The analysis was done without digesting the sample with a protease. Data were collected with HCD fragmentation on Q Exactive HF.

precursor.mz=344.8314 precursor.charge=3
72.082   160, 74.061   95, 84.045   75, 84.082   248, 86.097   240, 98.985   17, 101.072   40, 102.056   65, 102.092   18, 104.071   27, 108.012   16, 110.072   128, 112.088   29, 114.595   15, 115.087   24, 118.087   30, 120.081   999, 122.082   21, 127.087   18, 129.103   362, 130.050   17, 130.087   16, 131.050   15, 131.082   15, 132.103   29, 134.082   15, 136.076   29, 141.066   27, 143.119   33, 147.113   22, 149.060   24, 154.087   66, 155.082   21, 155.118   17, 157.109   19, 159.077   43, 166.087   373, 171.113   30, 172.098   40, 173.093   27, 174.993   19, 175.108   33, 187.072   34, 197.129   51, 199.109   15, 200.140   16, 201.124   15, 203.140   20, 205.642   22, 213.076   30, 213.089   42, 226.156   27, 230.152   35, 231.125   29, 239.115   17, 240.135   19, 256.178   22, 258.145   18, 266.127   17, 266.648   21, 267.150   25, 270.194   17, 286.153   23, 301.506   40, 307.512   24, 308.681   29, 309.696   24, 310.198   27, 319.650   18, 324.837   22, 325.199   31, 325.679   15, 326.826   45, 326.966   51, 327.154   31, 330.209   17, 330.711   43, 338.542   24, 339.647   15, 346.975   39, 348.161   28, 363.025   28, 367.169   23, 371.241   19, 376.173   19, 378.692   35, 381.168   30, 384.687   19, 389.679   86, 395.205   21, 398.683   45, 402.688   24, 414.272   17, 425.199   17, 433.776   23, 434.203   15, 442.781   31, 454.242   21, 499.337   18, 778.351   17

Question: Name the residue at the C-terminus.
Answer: F, phenylalanine.

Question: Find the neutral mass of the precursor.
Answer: Take the m/z, subtract 1.00728, multiply what remains by 3, and you get 1031.472 Da.

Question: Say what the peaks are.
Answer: 166.087 is y1 +F | 258.145 is b2 +KE | 395.205 is b3 +H | 319.650 is b5++ +QD | 348.161 is b6++ +G | 398.683 is b7++ +T | 434.203 is b8++ +A | 240.135 is b2-H2O | 339.647 is b6-NH3++ | 778.351 is b7-H2O | 389.679 is b7-H2O++ | 425.199 is b8-H2O++ | 230.152 is a2 | 74.061 is imm T | 84.045 is imm E-H2O | 84.082 is imm K-NH3 | 101.072 is imm Q | 102.056 is imm E | 110.072 is imm H | 120.081 is imm F

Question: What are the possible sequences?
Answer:
1. KEHQDGTAF (confidence 0.99)

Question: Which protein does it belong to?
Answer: Histone-lysine N-methyltransferase NSD2 (NSD2, O96028), residues 1305 to 1313.

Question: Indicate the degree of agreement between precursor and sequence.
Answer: With a calculated m/z of 344.8297, the error comes to +5.0 ppm.

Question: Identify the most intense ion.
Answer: The ion at m/z 120.081 is imm F, corresponding to the immonium ion of phenylalanine.

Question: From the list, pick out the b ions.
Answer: b2, b3, b5, b6, b7 and b8.